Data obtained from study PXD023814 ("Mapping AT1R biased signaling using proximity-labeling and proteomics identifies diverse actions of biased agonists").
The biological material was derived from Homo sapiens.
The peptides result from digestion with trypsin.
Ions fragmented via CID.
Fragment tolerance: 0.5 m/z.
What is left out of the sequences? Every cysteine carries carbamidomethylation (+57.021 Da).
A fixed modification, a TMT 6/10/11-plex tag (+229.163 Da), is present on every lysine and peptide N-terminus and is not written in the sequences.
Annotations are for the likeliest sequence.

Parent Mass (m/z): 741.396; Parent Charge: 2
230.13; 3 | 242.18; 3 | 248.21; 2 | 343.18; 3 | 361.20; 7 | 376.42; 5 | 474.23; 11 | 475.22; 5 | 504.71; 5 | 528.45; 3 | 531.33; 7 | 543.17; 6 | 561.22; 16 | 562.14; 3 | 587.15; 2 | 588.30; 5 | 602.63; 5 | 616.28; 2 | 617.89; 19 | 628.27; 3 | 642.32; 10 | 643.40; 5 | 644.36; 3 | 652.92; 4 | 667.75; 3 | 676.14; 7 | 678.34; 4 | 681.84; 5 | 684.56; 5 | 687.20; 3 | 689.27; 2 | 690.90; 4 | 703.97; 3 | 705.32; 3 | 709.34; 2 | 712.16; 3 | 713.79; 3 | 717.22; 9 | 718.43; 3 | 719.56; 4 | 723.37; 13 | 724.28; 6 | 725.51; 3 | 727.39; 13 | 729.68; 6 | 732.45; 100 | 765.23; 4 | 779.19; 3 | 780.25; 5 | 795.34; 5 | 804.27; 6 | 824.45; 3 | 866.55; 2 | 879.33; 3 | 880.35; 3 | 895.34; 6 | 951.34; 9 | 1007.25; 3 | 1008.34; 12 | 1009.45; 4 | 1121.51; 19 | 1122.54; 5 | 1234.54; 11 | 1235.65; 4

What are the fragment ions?
361.20 [y3 +LQT], 474.23 [y4 +I], 678.34 [y6 +FG], 765.23 [y7 +S], 717.22 [b4], 804.27 [b5 +S], 1008.34 [b7 +FG], 1121.51 [b8 +I], 1234.54 [b9 +L], 343.18 [y3-H2O], 689.27 [a4], 951.34 [y8 or b6], 732.45 [prec-H2O^2], 475.22 [y4 M+1], 1009.45 [b7 M+1], 1122.54 [b8 M+1], 1235.65 [b9 M+1]

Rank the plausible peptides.
#1 SDVWSFGILQT: 99%

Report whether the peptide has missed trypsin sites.
The peptide contains none.